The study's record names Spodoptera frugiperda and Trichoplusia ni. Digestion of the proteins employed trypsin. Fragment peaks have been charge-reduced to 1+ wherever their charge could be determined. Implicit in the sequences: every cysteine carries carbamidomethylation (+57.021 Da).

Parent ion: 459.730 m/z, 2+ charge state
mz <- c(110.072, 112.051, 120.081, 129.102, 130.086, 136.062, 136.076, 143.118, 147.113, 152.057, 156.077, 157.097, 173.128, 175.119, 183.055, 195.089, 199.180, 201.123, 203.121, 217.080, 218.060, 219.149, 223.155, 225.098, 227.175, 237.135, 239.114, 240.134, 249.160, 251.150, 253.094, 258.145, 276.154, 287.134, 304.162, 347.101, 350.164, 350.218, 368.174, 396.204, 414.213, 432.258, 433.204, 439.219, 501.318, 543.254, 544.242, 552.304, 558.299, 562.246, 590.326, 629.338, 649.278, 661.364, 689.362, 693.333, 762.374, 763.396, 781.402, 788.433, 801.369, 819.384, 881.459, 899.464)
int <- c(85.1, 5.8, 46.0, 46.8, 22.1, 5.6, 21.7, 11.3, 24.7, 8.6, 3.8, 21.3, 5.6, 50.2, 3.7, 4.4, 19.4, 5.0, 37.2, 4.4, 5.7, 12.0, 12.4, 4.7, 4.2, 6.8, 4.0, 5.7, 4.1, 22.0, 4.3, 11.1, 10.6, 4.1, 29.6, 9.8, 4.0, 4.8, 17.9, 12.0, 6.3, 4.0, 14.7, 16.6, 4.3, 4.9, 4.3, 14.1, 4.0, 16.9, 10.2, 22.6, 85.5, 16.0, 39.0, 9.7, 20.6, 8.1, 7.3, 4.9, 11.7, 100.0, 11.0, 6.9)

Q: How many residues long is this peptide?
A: 8 residues in total.

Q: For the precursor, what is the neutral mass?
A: In daltons, 917.445, from (m/z − 1.00728) × 2.

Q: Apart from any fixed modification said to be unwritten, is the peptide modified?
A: Negative.

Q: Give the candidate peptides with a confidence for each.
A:
  VGLSEEER (prob. 99%)

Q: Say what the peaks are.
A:
819.384 y7
649.278 y5
175.119 y1
129.102 a2
304.162 y2
157.097 b2
562.246 y4
433.204 y3
801.369 y7-H2O
258.145 GLS internal
240.134 GLS-H2O internal
544.242 y4-H2O
287.134 y2-NH3

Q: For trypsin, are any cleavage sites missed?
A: No, none.

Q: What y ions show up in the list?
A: y1, y2, y3, y4, y5 and y7.

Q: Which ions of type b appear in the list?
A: b2.